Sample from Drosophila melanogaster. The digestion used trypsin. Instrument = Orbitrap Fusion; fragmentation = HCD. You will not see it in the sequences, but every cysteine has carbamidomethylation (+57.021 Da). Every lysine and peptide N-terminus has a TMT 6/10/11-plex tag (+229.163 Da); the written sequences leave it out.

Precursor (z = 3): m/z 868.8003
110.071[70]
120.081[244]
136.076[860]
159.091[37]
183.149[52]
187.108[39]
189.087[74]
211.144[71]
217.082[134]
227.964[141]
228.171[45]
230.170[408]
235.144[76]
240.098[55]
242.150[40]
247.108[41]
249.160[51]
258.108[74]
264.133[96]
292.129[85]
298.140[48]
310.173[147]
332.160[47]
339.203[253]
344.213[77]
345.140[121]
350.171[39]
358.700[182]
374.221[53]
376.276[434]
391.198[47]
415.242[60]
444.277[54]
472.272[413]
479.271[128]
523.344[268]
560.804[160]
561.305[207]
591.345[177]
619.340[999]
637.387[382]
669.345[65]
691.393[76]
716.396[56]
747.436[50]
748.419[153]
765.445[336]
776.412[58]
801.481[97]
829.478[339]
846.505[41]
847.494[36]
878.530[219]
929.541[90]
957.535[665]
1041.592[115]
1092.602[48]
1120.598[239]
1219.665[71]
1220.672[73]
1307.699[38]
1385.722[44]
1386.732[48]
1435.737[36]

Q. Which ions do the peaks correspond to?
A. 376.276 [y1 +K], 523.344 [y2 +F], 637.387 [y3 +N], 765.445 [y4 +Q], 878.530 [y5 +I], 1041.592 [y6 +Y], 1385.722 [y9 +SEQ], 344.213 [b1 +N], 472.272 [b2 +Q], 619.340 [b3 +F], 716.396 [b4 +P], 829.478 [b5 +L], 957.535 [b6 +Q], 1120.598 [b7 +Y], 1219.665 [b8 +V], 1435.737 [b10 +SE], 747.436 [y4-H2O], 748.419 [y4-NH3], 444.277 [a2], 591.345 [a3], 801.481 [a5], 929.541 [a6], 1092.602 [a7], 183.149 [internal PL-CO], 187.108 [internal VS], 189.087 [internal SE-CO], 211.144 [internal PL], 217.082 [internal SE], 240.098 [internal EQ-H2O], 242.150 [internal LQ], 258.108 [internal EQ], 264.133 [internal QY-CO], 292.129 [internal QY], 332.160 [internal YVS-H2O], 339.203 [internal PLQ], 345.140 [internal SEQ], 350.171 [internal YVS], 391.198 [internal QYV], 120.081 [immonium F], 136.076 [immonium Y], 230.170 [cleaved tag], 1220.672 [b8 iso1], 1386.732 [y9 iso1]

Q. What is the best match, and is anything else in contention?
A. NQFPLQYVSEQYIQNFK
ID confidence: 0.99

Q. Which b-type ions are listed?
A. b1, b2, b3, b4, b5, b6, b7, b8 and b10.

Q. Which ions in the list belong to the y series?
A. y1, y2, y3, y4, y5, y6 and y9.